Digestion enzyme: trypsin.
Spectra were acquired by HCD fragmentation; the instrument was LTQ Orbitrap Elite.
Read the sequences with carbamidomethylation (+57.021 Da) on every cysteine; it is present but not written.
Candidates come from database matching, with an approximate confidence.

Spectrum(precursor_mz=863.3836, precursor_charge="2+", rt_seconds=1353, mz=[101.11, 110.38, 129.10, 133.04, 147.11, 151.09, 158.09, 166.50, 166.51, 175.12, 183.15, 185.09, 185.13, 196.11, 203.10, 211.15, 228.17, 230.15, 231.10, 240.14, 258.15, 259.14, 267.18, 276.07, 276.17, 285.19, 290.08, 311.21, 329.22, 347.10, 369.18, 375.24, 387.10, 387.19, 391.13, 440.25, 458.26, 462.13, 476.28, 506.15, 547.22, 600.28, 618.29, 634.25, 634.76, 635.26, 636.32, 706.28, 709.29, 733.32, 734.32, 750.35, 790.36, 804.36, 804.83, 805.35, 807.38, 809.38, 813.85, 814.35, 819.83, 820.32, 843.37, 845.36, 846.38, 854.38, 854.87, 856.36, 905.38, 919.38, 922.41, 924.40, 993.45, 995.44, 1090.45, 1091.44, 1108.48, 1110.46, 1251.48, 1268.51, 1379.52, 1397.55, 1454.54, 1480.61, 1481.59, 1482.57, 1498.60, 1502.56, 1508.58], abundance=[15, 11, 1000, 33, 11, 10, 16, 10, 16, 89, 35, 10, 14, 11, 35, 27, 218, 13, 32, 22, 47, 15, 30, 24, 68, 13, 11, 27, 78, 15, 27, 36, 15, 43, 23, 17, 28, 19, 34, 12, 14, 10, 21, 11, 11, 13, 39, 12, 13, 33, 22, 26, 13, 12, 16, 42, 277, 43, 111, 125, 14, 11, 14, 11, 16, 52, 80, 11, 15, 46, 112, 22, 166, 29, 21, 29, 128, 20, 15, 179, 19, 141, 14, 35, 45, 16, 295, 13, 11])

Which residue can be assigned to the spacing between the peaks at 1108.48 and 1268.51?
With a residue mass of 160.03, cysteine (C) with carbamidomethylation matches the gap of 160.03.

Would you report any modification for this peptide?
The answer is no.

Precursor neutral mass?
That works out to 1724.753 Da: (m/z − 1.00728) × 2.

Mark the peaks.
175.12 → y1
276.17 → y2
375.24 → y3
476.28 → y4
636.32 → y5
750.35 → y6
807.38 → y7
922.41 → y8
993.45 → y9
1108.48 → y10
1268.51 → y11
634.76 → y11^2
1397.55 → y12
1498.60 → y13
813.85 → y14^2
228.17 → b2
329.22 → b3
458.26 → b4
618.29 → b5
733.32 → b6
804.36 → b7
919.38 → b8
1090.45 → b10
158.09 → y1-NH3
259.14 → y2-NH3
790.36 → y7-NH3
905.38 → y8-NH3
1091.44 → y10-NH3
1251.48 → y11-NH3
1481.59 → y13-NH3
805.35 → y14-NH3^2
211.15 → b2-NH3
311.21 → b3-H2O
440.25 → b4-H2O
600.28 → b5-H2O
854.38 → p-H2O^2
854.87 → p-NH3^2
203.10 → int. TE-CO
230.15 → int. KT
231.10 → int. TE
276.07 → int. CD
290.08 → int. EC
347.10 → int. CDA
391.13 → int. TEC
462.13 → int. CDAD
506.15 → int. TECD
101.11 → imm. K
133.04 → imm. C(cam)
635.26 → y11^2 M+1
814.35 → y14^2 M+1

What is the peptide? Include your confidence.
1. VKTECDADGNCTVTR (confidence 0.99)